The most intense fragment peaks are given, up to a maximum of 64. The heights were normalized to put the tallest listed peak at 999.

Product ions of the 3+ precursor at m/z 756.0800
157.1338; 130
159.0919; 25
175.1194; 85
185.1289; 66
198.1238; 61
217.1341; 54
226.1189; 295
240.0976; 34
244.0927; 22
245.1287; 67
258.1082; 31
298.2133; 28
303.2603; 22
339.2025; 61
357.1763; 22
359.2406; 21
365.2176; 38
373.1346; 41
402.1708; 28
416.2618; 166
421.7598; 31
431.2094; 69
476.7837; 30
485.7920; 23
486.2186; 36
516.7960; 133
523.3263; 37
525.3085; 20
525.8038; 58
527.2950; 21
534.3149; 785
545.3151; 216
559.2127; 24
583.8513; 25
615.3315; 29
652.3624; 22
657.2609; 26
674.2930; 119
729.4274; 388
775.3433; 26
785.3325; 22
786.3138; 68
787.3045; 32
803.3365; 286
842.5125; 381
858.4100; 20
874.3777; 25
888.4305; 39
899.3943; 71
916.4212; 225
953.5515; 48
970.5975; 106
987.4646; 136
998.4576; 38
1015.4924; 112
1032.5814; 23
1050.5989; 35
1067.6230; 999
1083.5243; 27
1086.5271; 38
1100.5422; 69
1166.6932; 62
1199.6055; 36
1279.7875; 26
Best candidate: ALPFWNEEIVPQIK(prop)EGK(prop)R
Certainty: 0.90
Formula: C106H164N26O29; Monoisotopic mass: 2265.2158 Da; Precursor error: +1.1 ppm; Matched intensity: 79%; Backbone bonds with an ion: 12 of 17; Residues whose order the peaks leave open: A1-L2, P3-W5, N6-E7, K14-E15
Explained peaks:
- a2, 157.1338
- W immonium, 159.0919
- y1, 175.1194
- b2, 185.1289
- int PQ-CO, 198.1238
- int PF-CO, 217.1341
- int PQ, 226.1189
- int NE, 244.0927
- int PF, 245.1287
- int IK(prop), 298.2133
- int PQI, 339.2025
- y2, 359.2406
- y5^2, 365.2176
- int NEE, 373.1346
- y3, 416.2618
- y6^2, 421.7598
- int PFW, 431.2094
- y7-H2O^2, 476.7837
- y7^2, 485.7920
- int NEEI, 486.2186
- int PQIK(prop), 523.3263
- y8-H2O^2, 525.3085
- y8-NH3^2, 525.8038
- y4-H2O, 527.2950
- y8^2, 534.3149
- int WNEE, 559.2127
- y9^2, 583.8513
- b5, 615.3315
- int PFWNE, 674.2930
- y5, 729.4274
- int PFWNEE, 803.3365
- y6, 842.5125
- b7, 858.4100
- y7-NH3, 953.5515
- b8, 987.4646
- y8-NH3, 1050.5989
- y8, 1067.6230
- b9-NH3, 1083.5243
- b9, 1100.5422
- y9, 1166.6932
- b10, 1199.6055
- y10, 1279.7875

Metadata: The specimen is from Homo sapiens. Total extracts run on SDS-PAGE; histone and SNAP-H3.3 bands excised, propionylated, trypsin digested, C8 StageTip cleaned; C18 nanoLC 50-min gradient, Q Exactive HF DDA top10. Experimental condition: strain: U2OS; material: cells (histone gel bands from total extract). The protease here was trypsin. Precursors were fragmented using HCD; instrument: Q Exactive HF.